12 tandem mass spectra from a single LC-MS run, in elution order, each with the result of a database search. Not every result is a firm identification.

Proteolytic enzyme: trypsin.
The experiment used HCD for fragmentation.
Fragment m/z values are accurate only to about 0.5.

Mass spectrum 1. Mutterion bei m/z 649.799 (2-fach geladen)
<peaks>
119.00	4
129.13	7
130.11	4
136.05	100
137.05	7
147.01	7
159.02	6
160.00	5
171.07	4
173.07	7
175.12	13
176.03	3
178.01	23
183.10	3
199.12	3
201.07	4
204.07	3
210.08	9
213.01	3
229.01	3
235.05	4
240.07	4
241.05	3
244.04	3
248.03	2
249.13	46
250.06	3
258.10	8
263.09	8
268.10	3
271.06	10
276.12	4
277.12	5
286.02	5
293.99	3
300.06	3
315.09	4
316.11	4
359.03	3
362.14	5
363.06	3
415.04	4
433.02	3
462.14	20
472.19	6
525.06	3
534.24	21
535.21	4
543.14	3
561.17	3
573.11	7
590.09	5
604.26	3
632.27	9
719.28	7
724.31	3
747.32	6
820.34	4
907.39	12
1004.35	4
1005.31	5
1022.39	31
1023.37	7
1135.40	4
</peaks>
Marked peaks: 249.13 a2 | 1022.39 y8 | 462.14 y3 | 907.39 y7 | 258.10 y2-H2O | 147.01 y1 | 1023.37 b8 | 719.28 y5 | 129.13 y1-H2O | 159.02 immonium W | 277.12 b2 | 590.09 y4 | 276.12 y2 | 1004.35 y8-H2O
Suggested sequence: YLDSTEQWEK
Confidence in the match: 99%
Also possible: nothing close
Bond coverage: 7 of 9
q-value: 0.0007
Measured neutral mass: 1297.583 Da
Termini: one end was not made by the enzyme

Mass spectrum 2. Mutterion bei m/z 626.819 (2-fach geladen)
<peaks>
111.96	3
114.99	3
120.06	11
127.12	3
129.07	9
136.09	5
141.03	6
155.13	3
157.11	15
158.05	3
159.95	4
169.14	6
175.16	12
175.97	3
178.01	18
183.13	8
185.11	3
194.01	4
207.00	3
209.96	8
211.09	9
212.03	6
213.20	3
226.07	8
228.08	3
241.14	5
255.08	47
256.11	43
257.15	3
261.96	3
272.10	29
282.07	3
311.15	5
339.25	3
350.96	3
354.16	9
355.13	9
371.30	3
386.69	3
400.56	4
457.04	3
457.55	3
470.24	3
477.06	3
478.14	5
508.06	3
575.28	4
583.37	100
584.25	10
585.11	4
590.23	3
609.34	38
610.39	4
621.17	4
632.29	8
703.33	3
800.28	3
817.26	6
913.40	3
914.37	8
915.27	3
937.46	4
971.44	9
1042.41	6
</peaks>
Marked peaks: 120.06 immonium F | 971.44 y10 | 211.09 b2 | 914.37 y9 | 183.13 a2 | 632.29 b7 | 817.26 y8 | 621.17 y6 | 913.40 b10 | 915.27 y9 M+1 | 282.07 b3 | 477.06 y4 | 339.25 b4
Suggested sequence: LPAGPPVSGHFSS
Confidence in the match: 85%
Also possible: nothing close
Bond coverage: 7 of 12
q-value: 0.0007
Measured neutral mass: 1251.623 Da
Termini: one end was not made by the enzyme

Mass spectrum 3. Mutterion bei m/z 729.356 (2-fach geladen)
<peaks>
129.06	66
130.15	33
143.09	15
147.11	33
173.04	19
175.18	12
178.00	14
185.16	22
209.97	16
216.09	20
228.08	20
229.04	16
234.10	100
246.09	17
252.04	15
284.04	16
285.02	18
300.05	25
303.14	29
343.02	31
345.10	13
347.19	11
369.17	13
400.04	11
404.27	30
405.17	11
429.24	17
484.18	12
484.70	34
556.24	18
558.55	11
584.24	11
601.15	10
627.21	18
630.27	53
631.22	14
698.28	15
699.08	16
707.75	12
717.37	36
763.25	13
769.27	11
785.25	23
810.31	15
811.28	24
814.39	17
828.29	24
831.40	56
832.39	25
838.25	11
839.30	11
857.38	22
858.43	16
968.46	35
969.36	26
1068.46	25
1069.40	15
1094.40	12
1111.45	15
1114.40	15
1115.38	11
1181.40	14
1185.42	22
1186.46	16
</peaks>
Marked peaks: 234.10 y2 | 129.06 y1-H2O | 831.40 y8 | 630.27 y6 | 717.37 y7 | 968.46 y9 | 484.70 y9(2+) | 147.11 y1 | 343.02 b3 | 404.27 y4 | 969.36 y9 M+1 | 832.39 y8 M+1 | 811.28 b7-NH3 | 828.29 b7 | 216.09 y2-H2O | 228.08 b2 | 627.21 b5 | 814.39 y8-NH3 | 810.31 b7-H2O | 1111.45 b10 | 631.22 y6 M+1 | 1094.40 b10-NH3 | 347.19 y3 | 405.17 y4 M+1
Suggested sequence: [+43.0058]-ALDFHNSPEGISK
Confidence in the match: 85%
Also possible: nothing close
Bond coverage: 10 of 12
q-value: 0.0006
Measured neutral mass: 1456.697 Da

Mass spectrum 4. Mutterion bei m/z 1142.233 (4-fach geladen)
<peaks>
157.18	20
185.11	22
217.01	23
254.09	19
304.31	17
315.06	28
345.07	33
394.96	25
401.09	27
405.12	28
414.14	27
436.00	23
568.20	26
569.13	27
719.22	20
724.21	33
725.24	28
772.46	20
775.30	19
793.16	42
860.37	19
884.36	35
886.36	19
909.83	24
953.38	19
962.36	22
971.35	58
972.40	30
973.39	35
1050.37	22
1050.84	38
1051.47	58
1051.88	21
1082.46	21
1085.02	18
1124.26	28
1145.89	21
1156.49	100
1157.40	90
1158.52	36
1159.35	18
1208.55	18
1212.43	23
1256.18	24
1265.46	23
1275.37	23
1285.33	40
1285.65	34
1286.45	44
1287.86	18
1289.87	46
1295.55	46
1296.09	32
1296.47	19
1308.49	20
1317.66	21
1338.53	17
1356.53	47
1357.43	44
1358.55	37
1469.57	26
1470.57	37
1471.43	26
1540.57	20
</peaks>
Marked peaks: 1156.49 y10 | 1157.40 y10 M+1 | 971.35 y8 | 1356.53 y12 | 1357.43 y12 M+1 | 1285.33 y11 | 1050.84 y27(3+) | 884.36 y7 | 724.21 y6 | 972.40 y8 M+1 | 405.12 y3 | 401.09 b4-H2O | 1469.57 y13 | 568.20 y4 | 1265.46 y33(3+) | 185.11 b2 | 1082.46 y9-NH3 | 1540.57 y14 | 953.38 y8-H2O | 860.37 b8 | 254.09 b3-H2O | 1338.53 y12-H2O
Suggested sequence: ALSM[+15.9949]C[+57.0215]PPSPLGC[+57.0215]ELVKEPGC[+57.0215]GC[+57.0215]C[+57.0215]M[+57.0215]TC[+57.0215]ALAEGQSC[+57.0215]GVYTER
Confidence in the match: 15%
Also possible: ALSM[+15.9949]C[+57.0215]PPSPLGC[+57.0215]E[+57.0215]LVKEPGC[+57.0215]GC[+57.0215]C[+57.0215]MTC[+57.0215]ALAEGQSC[+57.0215]GVYTER 10%; ALSM[+15.9949]C[+57.0215]PPSPLGC[+57.0215]ELVKE[+57.0215]PGC[+57.0215]GC[+57.0215]C[+57.0215]MTC[+57.0215]ALAEGQSC[+57.0215]GVYTER 10%
These differ only in where the modification sits.
Measured neutral mass: 4564.903 Da

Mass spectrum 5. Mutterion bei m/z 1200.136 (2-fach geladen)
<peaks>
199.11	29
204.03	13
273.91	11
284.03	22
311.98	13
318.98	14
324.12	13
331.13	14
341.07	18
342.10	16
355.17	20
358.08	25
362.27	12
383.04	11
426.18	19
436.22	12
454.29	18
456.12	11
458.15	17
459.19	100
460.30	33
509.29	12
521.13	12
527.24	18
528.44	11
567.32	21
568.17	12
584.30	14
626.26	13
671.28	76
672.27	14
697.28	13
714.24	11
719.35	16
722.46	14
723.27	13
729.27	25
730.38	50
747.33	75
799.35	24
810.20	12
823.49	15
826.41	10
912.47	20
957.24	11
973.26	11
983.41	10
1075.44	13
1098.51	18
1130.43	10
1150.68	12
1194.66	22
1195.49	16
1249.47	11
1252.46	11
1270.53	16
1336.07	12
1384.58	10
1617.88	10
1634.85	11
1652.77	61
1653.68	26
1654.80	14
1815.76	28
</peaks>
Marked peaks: 459.19 y4 | 671.28 y6 | 747.33 b6 | 1652.77 y15 | 730.38 b6-NH3 | 460.30 y4 M+1 | 199.11 a2 | 1815.76 y16 | 1653.68 y15 M+1 | 729.27 b6-H2O | 799.35 y7 | 567.32 b5-NH3 | 912.47 y8 | 1098.51 y9 | 1270.53 y11 | 342.10 b3 | 719.35 a6 | 672.27 y6 M+1 | 584.30 b5 | 324.12 b3-H2O | 362.27 y3 | 456.12 b4 | 826.41 b7-H2O
Suggested sequence: LLN[+0.9840]NKYPDAVATWLKPDPSQK
Confidence in the match: 65%
Also possible: LLNN[+0.9840]KYPDAVATWLKPDPSQK 30%
These differ only in where the modification sits.
Measured neutral mass: 2398.257 Da

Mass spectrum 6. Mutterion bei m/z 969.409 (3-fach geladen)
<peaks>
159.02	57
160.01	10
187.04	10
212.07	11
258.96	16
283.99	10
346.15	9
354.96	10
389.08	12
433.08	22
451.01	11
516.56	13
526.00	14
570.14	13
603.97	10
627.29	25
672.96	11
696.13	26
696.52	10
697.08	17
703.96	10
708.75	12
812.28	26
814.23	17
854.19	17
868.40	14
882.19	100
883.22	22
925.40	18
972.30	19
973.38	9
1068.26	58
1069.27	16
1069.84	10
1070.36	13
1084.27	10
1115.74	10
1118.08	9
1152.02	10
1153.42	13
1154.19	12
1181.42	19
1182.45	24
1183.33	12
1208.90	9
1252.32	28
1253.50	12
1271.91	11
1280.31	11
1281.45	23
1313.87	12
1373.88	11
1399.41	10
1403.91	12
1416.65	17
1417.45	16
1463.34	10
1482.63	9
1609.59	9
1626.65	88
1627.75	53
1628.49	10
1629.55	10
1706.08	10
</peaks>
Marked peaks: 882.19 b8 | 1626.65 y14 | 1068.26 b9 | 159.02 immonium W | 1627.75 y14 M+1 | 696.13 b6 | 812.28 y7 | 627.29 y5 | 433.08 y3 | 883.22 b8 M+1 | 972.30 y8 | 814.23 y14(2+) | 1416.65 y12 | 1069.27 b9 M+1 | 1417.45 y12 M+1 | 570.14 y4 | 708.75 y12(2+) | 1280.31 b11 | 973.38 y8 M+1 | 1609.59 y14-NH3
Suggested sequence: M[+15.9949]YC[+57.0215]GAD[-18.0106]GEWLVPIGNC[+57.0215]LC[+57.0215]NAGHEER
Confidence in the match: 35%
Also possible: M[+15.9949]YC[+57.0215]GADGE[-18.0106]WLVPIGNC[+57.0215]LC[+57.0215]NAGHEER 5%
These differ only in where the modification sits.
Measured neutral mass: 2905.205 Da

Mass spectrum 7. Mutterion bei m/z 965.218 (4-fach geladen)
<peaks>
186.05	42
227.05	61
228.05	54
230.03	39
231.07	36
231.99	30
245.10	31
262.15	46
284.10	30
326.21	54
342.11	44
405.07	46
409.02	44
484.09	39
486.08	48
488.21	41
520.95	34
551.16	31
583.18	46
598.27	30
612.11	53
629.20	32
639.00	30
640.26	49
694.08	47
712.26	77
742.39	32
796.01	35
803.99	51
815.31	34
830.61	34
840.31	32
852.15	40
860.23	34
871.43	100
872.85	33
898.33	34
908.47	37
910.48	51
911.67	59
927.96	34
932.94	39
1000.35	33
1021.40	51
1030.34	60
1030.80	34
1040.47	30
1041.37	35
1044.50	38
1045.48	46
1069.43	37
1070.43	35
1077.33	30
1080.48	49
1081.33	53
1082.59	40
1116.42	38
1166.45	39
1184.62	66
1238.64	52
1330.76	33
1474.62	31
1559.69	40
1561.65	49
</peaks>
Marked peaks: 871.43 b8 | 712.26 y6 | 1184.62 b11 or b22-H2O(2+) | 612.11 b6 | 1080.48 y18(2+) | 583.18 y5 | 186.05 b2 | 1559.69 y13 | 484.09 y4 | 1069.43 b10 | 898.33 b17(2+) | 840.31 y21(3+) | 1040.47 y9
Suggested sequence: GKPEVTC[+57.0215]VVVDVGQDDPEVQFSWFVDNVEVHTAR
Confidence in the match: 90%
Also possible: nothing close
Bond coverage: 12 of 33
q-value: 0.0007
Measured neutral mass: 3856.843 Da
Termini: one end was not made by the enzyme

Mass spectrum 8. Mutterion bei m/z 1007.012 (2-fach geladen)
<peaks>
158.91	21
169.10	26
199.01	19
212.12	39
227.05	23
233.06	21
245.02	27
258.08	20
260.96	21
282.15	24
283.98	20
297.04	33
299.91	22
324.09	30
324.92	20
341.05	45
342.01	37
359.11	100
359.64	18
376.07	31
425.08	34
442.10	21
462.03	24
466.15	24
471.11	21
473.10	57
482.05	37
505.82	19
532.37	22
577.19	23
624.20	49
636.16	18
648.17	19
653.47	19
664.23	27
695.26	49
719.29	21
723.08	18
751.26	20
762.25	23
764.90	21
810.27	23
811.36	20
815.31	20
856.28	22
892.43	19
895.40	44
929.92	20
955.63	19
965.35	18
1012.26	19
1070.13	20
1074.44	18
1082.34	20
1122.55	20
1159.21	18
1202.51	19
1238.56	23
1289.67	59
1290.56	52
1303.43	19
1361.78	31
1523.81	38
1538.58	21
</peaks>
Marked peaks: 359.11 b3 | 1289.67 y12 | 473.10 b4-NH3 | 1290.56 y12 M+1 | 695.26 y6 | 624.20 y5 | 341.05 b3-H2O | 895.40 y8 | 212.12 b2 | 1523.81 y14 | 425.08 y3 | 245.02 y2-NH3 | 892.43 b8 | 636.16 b5-NH3
Suggested sequence: NPFMYAPAILSLAAQYDK
Confidence in the match: 99%
Also possible: nothing close
Bond coverage: 9 of 17
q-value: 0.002
Measured neutral mass: 2012.009 Da

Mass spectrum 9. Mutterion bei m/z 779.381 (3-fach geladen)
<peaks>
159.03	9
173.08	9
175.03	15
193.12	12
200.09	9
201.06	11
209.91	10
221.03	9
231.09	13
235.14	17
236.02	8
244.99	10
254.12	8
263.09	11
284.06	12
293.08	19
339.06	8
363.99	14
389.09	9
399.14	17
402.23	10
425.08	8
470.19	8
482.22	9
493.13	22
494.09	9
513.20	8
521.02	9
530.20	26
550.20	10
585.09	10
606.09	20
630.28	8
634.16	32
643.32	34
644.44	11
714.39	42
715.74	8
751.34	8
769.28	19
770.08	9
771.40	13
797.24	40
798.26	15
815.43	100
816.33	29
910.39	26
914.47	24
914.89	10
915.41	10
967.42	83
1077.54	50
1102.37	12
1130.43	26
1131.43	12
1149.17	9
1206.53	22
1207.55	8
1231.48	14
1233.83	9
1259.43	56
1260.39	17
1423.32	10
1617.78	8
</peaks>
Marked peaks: 815.43 y7 | 967.42 b8 | 1259.43 b10 | 1077.54 y9 | 714.39 y6 | 797.24 b6 | 643.32 y5 | 634.16 b5 | 816.33 y7 M+1 | 530.20 y4 | 1130.43 b9 | 910.39 b7 | 914.47 y8 | 493.13 a4 | 1206.53 y10 | 769.28 a6 | 1260.39 b10 M+1 | 175.03 y1 | 798.26 b6 M+1 | 363.99 a3 | 1131.43 b9 M+1 | 644.44 y5 M+1 | 244.99 b2 | 402.23 y3 | 521.02 b4 | 630.28 b10(2+) | 513.20 y4-NH3 | 1207.55 y10 M+1
Suggested sequence: M[+15.9949]D[-18.0106]FELYLGYEYVTALQNLR
Confidence in the match: 45%
Also possible: M[+15.9949]DFE[-18.0106]LYLGYEYVTALQNLR 45%
These differ only in where the modification sits.
Measured neutral mass: 2335.121 Da

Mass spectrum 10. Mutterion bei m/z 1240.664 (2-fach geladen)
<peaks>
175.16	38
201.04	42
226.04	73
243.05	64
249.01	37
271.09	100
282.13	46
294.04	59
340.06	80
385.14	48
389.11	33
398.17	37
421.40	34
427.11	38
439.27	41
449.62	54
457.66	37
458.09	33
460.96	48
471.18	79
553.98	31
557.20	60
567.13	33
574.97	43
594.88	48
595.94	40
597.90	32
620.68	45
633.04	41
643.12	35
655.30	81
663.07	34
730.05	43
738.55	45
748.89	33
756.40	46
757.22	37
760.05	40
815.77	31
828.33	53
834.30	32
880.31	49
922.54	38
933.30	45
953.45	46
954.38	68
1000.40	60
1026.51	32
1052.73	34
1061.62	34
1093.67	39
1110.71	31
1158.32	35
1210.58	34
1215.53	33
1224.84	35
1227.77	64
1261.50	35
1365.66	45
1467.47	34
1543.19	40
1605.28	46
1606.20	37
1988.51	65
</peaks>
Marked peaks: 340.06 b3 | 226.04 b2-NH3 | 243.05 b2 | 557.20 y5 | 439.27 b4 | 175.16 y1 | 1210.58 y11 | 458.09 y4 | 567.13 b5
Suggested sequence: NQPVKMGGSNPC[+57.0215]LTIRIGVPVSR
Confidence in the match: 85%
Also possible: nothing close
Bond coverage: 8 of 22
Measured neutral mass: 2479.313 Da

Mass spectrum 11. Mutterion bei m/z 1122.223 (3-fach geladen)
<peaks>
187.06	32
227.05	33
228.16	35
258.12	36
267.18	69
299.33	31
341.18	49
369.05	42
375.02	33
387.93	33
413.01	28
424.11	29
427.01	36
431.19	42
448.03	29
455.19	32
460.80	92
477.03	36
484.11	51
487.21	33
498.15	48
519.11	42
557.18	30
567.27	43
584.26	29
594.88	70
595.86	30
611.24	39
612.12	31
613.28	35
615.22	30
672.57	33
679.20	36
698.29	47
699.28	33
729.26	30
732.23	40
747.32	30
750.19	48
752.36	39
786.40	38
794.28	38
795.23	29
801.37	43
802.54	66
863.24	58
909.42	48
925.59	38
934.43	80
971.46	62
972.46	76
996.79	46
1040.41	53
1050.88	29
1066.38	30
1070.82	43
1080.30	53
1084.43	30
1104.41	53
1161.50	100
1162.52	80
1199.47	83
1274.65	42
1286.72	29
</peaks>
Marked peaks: 1161.50 y11 | 1199.47 b11 | 934.43 y8 | 1162.52 y11 M+1 | 802.54 b14(2+) | 971.46 b9 | 863.24 y7 | 1104.41 y10 | 750.19 y6 | 1274.65 y12 | 519.11 y4 | 786.40 b7 | 679.20 y5 | 1084.43 b10 | 1066.38 b10-H2O | 584.26 b5
Suggested sequence: KLDLNSDGQLDFQEFLNLIGGLAIAC[+57.0215]HESF
Confidence in the match: 90%
Also possible: nothing close
Bond coverage: 14 of 29
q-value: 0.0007
Measured neutral mass: 3363.647 Da
Termini: one end was not made by the enzyme

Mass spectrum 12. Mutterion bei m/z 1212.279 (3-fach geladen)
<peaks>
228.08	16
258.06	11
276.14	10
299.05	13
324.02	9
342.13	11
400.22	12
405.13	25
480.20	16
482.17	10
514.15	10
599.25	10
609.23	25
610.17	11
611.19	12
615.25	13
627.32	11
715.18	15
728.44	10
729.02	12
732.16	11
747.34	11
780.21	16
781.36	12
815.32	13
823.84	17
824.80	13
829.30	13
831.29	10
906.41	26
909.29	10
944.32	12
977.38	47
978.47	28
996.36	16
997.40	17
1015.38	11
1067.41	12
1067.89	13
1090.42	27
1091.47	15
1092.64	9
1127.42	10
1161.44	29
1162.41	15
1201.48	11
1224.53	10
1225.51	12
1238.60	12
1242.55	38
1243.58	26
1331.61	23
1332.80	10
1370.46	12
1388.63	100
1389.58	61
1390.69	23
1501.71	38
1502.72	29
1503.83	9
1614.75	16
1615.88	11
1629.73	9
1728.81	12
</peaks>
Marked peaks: 1388.63 y13 | 977.38 y8 | 1242.55 b11 | 1501.71 y14 | 1502.72 y14 M+1 | 1161.44 y10 | 978.47 y8 M+1 | 1090.42 y9 | 1243.58 b11 M+1 | 906.41 y7 | 609.23 y5 | 1331.61 y12 | 997.40 b9-NH3 | 823.84 b14(2+) | 480.20 y4 | 228.08 y2-H2O | 1614.75 y15 | 996.36 b9-H2O | 1162.41 y10 M+1 | 1091.47 y9 M+1 | 1067.89 b18(2+) | 829.30 b7 | 400.22 b3 | 1225.51 b11-NH3 | 1728.81 y16 | 610.17 y5 M+1 | 1615.88 y15 M+1 | 627.32 b5 | 1127.42 b10 | 1224.53 b11-H2O | 599.25 a5 | 1332.80 y12 M+1 | 1629.73 b14-NH3
Suggested sequence: [+43.0058]-KLDLNSDGQLDFQEFLNLIGGLAIAC[+57.0215]HESFVK
Confidence in the match: 75%
Also possible: nothing close
Measured neutral mass: 3633.815 Da